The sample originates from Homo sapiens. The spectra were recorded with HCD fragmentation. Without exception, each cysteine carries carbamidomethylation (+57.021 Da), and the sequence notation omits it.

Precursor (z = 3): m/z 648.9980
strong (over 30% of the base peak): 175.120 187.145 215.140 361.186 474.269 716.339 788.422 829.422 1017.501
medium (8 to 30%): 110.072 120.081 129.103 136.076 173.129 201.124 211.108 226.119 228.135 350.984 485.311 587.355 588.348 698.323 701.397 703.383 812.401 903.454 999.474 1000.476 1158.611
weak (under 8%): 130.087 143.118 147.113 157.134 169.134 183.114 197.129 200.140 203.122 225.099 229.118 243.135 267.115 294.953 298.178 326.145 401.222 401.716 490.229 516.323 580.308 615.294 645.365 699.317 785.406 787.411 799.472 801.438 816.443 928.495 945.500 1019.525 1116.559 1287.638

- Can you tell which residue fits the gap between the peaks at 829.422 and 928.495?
  Subtraction gives 99.073, which matches the residue mass of valine (V) (99.068).

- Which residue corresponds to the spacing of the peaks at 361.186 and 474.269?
  Measured gap 113.083 versus residue mass 113.084: a match to leucine or isoleucine (L/I).

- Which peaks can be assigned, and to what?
  175.120 = y1 | 361.186 = y3 | 474.269 = y4 | 587.355 = y5 | 701.397 = y6 | 788.422 = y7 | 903.454 = y8 | 1017.501 = y9 | 1116.559 = y10 | 215.140 = b2 | 716.339 = b6 | 829.422 = b7 | 928.495 = b8 | 1000.476 = y9-NH3 | 197.129 = b2-H2O | 698.323 = b6-H2O | 699.317 = b6-NH3 | 812.401 = b7-NH3 | 187.145 = a2 | 173.129 = int(LS-CO) | 183.114 = int(LS-H2O) | 200.140 = int(NI-CO) | 201.124 = int(LS) | 225.099 = int(SH) | 228.135 = int(NI) | 110.072 = immonium H | 136.076 = immonium Y

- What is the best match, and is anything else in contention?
  TLSHYNIVNN(deam)SNILGER
Certainty: 98%

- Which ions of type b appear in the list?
  b2, b6, b7 and b8.